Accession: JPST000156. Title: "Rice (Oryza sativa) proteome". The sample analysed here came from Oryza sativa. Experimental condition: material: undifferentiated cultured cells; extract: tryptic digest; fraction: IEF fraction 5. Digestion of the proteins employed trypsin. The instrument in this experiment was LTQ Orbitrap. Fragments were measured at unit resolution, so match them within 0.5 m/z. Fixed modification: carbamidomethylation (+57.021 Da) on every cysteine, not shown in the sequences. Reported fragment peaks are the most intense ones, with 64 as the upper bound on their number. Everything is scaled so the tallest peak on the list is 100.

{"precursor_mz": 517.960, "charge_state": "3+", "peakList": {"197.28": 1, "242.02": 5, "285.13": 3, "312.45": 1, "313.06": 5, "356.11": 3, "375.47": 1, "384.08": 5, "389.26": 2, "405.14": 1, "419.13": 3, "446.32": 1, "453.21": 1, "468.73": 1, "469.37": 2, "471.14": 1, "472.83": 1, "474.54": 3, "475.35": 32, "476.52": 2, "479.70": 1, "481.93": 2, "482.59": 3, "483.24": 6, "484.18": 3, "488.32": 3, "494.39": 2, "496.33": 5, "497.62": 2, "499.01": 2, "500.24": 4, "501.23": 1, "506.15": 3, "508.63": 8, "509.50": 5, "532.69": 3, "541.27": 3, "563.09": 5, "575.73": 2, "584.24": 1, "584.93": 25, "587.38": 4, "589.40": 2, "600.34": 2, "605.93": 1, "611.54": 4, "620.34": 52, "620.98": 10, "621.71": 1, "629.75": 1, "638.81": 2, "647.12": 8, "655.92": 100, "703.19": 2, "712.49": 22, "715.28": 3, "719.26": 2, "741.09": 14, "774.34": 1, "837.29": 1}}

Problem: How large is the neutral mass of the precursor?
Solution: The calculation (m/z − 1.00728) × 3 returns 1550.858 Da.

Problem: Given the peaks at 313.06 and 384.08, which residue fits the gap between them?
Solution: The residue matching the gap of 71.02 is alanine (A), residue mass 71.04.

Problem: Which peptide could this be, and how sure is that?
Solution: AGLAASHTQQVLVEK, near certain, 99%

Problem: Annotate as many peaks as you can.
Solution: y5+ = 587.38 | y6+ +Q = 715.28 | y9++ +HTQ = 541.27 | y10++ +S = 584.93 | y11++ +A = 620.34 | y12++ +A = 655.92 | y13++ +L = 712.49 | y13+++ = 475.35 | y14++ +G = 741.09 | b3+ +AGL = 242.02 | b4+ +A = 313.06 | b5+ +A = 384.08 | b9++ = 419.13 | b10++ +Q = 483.24

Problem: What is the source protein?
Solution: Carbamoyl phosphate synthase arginine-specific large chain, chloroplastic (CARB, B9EXM2), residues 265 to 279.

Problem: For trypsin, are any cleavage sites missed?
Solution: Missed cleavages: none.

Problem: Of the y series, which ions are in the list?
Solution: y5, y6, y9, y10, y11, y12, y13 and y14.